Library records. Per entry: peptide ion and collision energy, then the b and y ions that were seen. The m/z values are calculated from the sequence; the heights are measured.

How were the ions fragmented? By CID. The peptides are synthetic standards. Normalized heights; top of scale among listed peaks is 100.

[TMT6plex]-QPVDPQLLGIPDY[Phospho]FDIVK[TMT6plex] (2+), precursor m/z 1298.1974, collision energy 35
376.276	6	y1
455.282	1	b2
475.344	5	y2
554.350	5	b3
588.428	11	y3
669.377	100	b4
703.455	4	y4
738.373	2	y10^2
766.430	2	b5
850.524	4	y5
851.457	2	y12^2
894.488	4	b6
915.486	5	y13^2
964.013	5	y14^2
1007.572	11	b7
1021.526	5	y15^2
1071.060	4	y16^2
1093.553	16	y6
1119.587	7	y17^2
1120.656	21	b8
1177.678	15	b9
1208.580	9	y7
1305.633	20	y8
1387.815	1	b11
1418.717	6	y9
1475.739	20	y10
1502.842	5	b12
1588.823	7	y11
1701.907	3	y12
1745.871	2	b13
1829.965	14	y13
1892.940	2	b14
1927.018	40	y14

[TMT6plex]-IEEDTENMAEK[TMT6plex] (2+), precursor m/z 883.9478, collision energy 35
343.254	15	b1
376.276	32	y1
472.297	22	b2
505.318	16	y2
576.355	26	y3
601.339	23	b3
707.396	14	y4
716.366	100	b4
817.414	10	b5
821.439	33	y5
946.457	26	b6
950.481	10	y6
1051.529	90	y7
1060.500	17	b7
1166.556	27	y8
1191.540	16	b8
1262.577	18	b9
1295.599	22	y9
1391.620	35	b10
1424.641	31	y10

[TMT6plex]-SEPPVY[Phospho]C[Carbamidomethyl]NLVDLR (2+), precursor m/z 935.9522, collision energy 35
288.203	15	y2
317.202	8	b1
403.230	3	y3
445.232	5	y7^2
446.245	63	b2
502.298	2	y4
543.298	2	b3
615.382	2	y5
664.807	1	y10^2
713.333	9	y11^2
729.425	2	y6
739.419	4	b5
889.456	5	y7
982.448	3	b6
1132.486	2	y8
1142.479	1	b7
1231.554	1	y9
1256.522	2	b8
1328.607	8	y10
1369.606	3	b9
1425.660	100	y11
1468.674	6	b10
1554.702	1	y12
1583.701	27	b11
1696.786	3	b12

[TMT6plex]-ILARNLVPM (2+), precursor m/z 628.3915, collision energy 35
247.111	28	y2
342.242	2	b4^2
343.254	7	b1
346.180	1	y3
399.263	8	b5^2
455.805	20	b6^2
456.338	15	b2
505.340	100	b7^2
527.375	3	b3
553.866	16	b8^2
573.307	2	y5
683.477	2	b4
729.408	1	y6
800.445	4	y7
910.604	6	b6
913.529	12	y8
1009.672	62	b7

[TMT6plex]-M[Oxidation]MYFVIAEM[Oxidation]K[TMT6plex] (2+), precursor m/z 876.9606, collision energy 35
376.276	14	y1
523.311	29	y2
652.354	14	y3
671.309	29	b3
723.391	29	y4
818.378	29	b4
836.475	100	y5
917.446	29	b5
935.543	14	y6
1030.530	29	b6
1082.612	14	y7
1101.567	14	b7
1230.610	29	b8
1245.675	14	y8

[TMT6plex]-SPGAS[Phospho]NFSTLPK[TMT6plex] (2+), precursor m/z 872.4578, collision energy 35
317.202	1	b1
376.276	2	y1
473.328	6	y2
665.834	2	y10^2
687.460	1	y4
714.360	1	y11^2
774.492	6	y5
823.355	100	b6
1035.604	1	y7
1427.713	2	y11

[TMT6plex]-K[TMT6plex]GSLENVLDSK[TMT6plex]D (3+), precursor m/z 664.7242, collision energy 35
294.218	1	b1^2
322.728	1	b2^2
366.244	7	b3^2
422.786	9	b4^2
487.308	35	b5^2
491.303	7	y2
544.329	76	b6^2
578.335	59	y3
587.428	3	b1
593.863	94	b7^2
631.346	3	y9^2
644.450	1	b2
650.405	38	b8^2
674.862	3	y10^2
693.362	42	y4
703.372	2	y11^2
707.919	100	b9^2
731.482	1	b3
751.435	7	b10^2
806.446	47	y5
844.566	3	b4
905.514	9	y6
973.608	5	b5
1019.557	9	y7
1087.651	3	b6
1148.600	2	y8
1186.720	3	b7
1414.831	2	b9

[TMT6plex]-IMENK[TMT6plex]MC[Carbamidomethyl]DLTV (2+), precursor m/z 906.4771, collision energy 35
343.254	3	b1
474.295	2	b2
537.823	3	b5^2
603.337	6	b3
669.833	1	y9^2
683.358	4	b7^2
717.380	2	b4
740.872	100	b8^2
797.414	24	b9^2
847.938	14	b10^2
1074.638	1	b5
1095.574	1	y7
1205.679	1	b6
1209.617	3	y8
1338.660	1	y9
1469.700	3	y10

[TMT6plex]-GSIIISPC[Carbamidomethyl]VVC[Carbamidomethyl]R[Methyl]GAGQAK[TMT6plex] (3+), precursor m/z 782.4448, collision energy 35
287.192	5	b1
288.189	8	y3^2
316.700	2	y4^2
352.219	3	y5^2
374.224	33	b2
376.276	33	y1
447.313	27	y2
465.788	5	y7^2
487.308	61	b3
545.803	4	y8^2
575.371	11	y3
595.337	22	y9^2
600.392	83	b4
632.393	28	y4
644.872	15	y10^2
703.430	20	y5
713.476	60	b5
724.887	43	y11^2
760.451	92	y6
773.413	73	y12^2
793.441	12	b12^2
800.508	58	b6
816.929	97	y13^2
821.952	12	b13^2
857.471	13	b14^2
873.471	100	y14^2
885.981	11	b15^2
897.561	13	b7
930.568	93	y7
950.011	9	b16^2
985.529	27	b17^2
986.555	50	y16^2
1030.071	43	y17^2
1057.591	8	b8
1090.599	10	y8
1156.660	9	b9
1189.667	11	y9
1255.728	10	b10
1288.736	2	y10
1415.759	5	b11
1545.819	6	y12
1632.851	5	y13

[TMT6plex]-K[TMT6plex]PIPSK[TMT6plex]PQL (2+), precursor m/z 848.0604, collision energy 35
357.213	3	y3
587.428	94	b1
669.957	88	b6^2
684.481	3	b2
714.471	6	y4
718.484	2	b7^2
782.513	44	b8^2
797.565	32	b3
801.503	2	y5
898.556	61	y6
981.650	4	b5
1011.640	2	y7
1108.693	100	y8
1338.908	9	b6

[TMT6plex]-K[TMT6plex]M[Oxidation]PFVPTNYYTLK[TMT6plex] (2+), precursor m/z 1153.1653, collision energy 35
376.276	14	y1
489.360	8	y2
587.428	39	b1
590.407	14	y3
695.402	1	b8^2
734.464	13	b2
753.471	10	y4
776.934	2	b9^2
858.465	4	b10^2
859.955	7	y12^2
908.989	3	b11^2
916.534	10	y5
965.531	1	b12^2
978.585	8	b4
1030.577	7	y6
1077.653	36	b5
1131.625	6	y7
1228.677	100	y8
1275.754	1	b7
1327.746	12	y9
1389.797	3	b8
1474.814	2	y10
1552.860	4	b9
1571.867	43	y11
1715.923	5	b10
1718.902	9	y12
1816.971	3	b11
1930.055	6	b12

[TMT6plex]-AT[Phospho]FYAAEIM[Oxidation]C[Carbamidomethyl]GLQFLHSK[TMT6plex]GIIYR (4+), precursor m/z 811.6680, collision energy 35
301.207	1	b1
451.266	3	y3
482.221	2	b2
488.296	1	y10^3
489.819	4	y6^2
530.982	4	y11^3
533.335	9	y7^2
568.677	2	y12^3
587.684	2	y13^3
601.864	8	y8^2
621.372	4	y5
629.290	3	b3
641.028	6	y14^3
658.406	9	y9^2
690.039	14	y15^3
727.734	13	y16^3
731.940	19	y10^2
792.353	31	b4
794.427	8	y18^3
795.970	100	y11^2
818.106	1	y19^3
852.512	7	y12^2
863.390	14	b5
872.461	3	y20^3
875.100	3	b18^3
881.022	32	y13^2
894.107	2	b19^3
921.484	17	y21^3
931.802	4	b20^3
934.427	10	b6
961.038	48	y14^2
969.497	3	b21^3
978.630	2	y6
981.822	1	y22^3
1023.851	2	b22^3
1034.555	34	y15^2
1063.470	23	b7
1065.662	4	y7
1090.001	3	b16^2
1091.097	12	y16^2
1155.619	5	y17^2
1176.554	7	b8
1191.137	3	y18^2
1202.721	1	y8
1226.656	2	y19^2
1323.589	2	b9

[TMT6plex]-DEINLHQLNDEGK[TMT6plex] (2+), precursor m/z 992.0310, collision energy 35
345.197	23	b1
376.276	31	y1
433.297	32	y2
452.750	2	y6^2
474.240	39	b2
476.258	2	b6^2
516.780	3	y7^2
562.340	90	y3
585.309	7	y8^2
587.324	29	b3
641.851	4	y9^2
653.851	3	b9^2
677.367	26	y4
698.873	2	y10^2
701.367	80	b4
711.365	5	b10^2
755.415	6	y11^2
775.886	7	b11^2
791.410	47	y5
804.397	2	b12^2
814.451	78	b5
819.936	40	y12^2
904.494	78	y6
951.510	73	b6
1032.552	38	y7
1079.568	48	b7
1169.611	100	y8
1192.652	22	b8
1282.695	26	y9
1306.695	14	b9
1396.738	35	y10
1421.722	62	b10
1509.822	18	y11
1550.765	18	b11
1607.786	7	b12
1638.865	10	y12